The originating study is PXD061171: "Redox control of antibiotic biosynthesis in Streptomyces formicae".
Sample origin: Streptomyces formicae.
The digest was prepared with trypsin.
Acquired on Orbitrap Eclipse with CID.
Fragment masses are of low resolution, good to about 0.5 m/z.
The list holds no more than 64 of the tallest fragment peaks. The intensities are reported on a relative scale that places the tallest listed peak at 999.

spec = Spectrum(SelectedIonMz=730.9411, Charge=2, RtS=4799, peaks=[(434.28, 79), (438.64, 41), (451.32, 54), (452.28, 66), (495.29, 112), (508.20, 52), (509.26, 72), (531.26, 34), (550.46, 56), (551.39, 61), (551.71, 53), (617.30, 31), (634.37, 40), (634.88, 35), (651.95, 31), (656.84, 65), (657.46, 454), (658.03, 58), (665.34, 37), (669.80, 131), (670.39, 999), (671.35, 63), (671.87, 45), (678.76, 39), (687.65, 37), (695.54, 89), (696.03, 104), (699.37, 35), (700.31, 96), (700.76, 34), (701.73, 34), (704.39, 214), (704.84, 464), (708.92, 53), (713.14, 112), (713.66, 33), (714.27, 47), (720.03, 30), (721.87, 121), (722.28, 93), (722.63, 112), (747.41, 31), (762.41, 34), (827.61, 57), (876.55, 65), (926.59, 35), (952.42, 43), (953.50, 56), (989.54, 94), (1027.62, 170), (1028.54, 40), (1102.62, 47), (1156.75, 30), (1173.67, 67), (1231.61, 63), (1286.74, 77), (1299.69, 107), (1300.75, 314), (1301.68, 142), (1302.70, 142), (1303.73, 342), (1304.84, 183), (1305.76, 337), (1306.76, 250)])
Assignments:
b1: 434.28
b3: 634.37
y6: 699.37
precursor-H2O++: 721.87
b4: 762.41
y7: 827.61
b5: 876.55
y8: 926.59
b6: 989.54
y9: 1027.62
y9 isotope: 1028.54
b7: 1102.62
b8-NH3: 1156.75
b8: 1173.67
b9: 1286.74
Peptide call: [+304.2071]-ETVQNILALR
Est. probability: 90%
Modifications: a TMTpro tag on the N-terminus | Chemical formula: C58[13C]7H114N16[15N]2O19 | Error: -0.5 ppm | Intensity explained: 14% | Bond coverage: 9 of 9 | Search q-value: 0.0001 | Stretches of unproven order: none